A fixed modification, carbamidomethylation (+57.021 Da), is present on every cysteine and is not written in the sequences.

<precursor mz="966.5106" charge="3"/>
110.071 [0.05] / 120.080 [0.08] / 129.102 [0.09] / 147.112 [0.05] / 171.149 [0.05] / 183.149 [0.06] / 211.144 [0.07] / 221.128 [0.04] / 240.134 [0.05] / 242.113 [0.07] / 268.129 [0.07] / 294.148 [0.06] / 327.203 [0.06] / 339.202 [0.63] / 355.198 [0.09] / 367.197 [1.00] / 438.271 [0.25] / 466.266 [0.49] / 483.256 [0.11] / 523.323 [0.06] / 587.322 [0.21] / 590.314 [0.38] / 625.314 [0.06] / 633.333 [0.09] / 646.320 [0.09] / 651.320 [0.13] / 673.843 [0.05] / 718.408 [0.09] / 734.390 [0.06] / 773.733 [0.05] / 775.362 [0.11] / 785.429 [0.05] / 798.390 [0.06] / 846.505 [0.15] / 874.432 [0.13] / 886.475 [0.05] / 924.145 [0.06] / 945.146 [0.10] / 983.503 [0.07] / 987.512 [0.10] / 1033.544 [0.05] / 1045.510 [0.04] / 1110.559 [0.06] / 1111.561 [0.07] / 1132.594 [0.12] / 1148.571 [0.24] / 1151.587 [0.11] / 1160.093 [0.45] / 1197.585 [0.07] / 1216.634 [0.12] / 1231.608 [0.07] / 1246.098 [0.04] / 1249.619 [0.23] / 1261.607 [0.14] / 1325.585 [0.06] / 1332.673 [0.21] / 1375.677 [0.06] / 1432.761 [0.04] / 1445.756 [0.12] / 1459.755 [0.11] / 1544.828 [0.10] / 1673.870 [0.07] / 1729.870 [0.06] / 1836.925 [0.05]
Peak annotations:
- y1, 147.11
- y6, 590.31
- y7, 718.41
- y8, 846.51
- y11, 1132.59
- y13, 1332.67
- y14, 1445.76
- y15, 1544.83
- y16, 1673.87
- y17, 1836.93
- y21++, 1111.56
- y22++, 1160.09
- y23++, 1216.63
- b3, 268.13
- b4, 367.20
- b5, 466.27
- y1-H2O, 129.10
- y22-NH3++, 1151.59
- a3, 240.13
- a4, 339.20
- a5, 438.27
- internal-LP-CO, 183.15
- internal-LP, 211.14
- internal-PSG, 242.11
- internal-LPSG, 355.20
- internal-PSGLQ, 483.26
- internal-PSGLQY, 646.32
Proposed sequence: [-18.0106]-EGVVVLPSGLQYEVIAEGNDKKPSATSK (75%)

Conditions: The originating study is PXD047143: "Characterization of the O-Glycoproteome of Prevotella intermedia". The biological source of the sample is Prevotella intermedia ATCC 25611 = DSM 20706. Sample details: strain: ATCC 25611. The digest was prepared with trypsin. Mass spectrometer used: Orbitrap Fusion Lumos.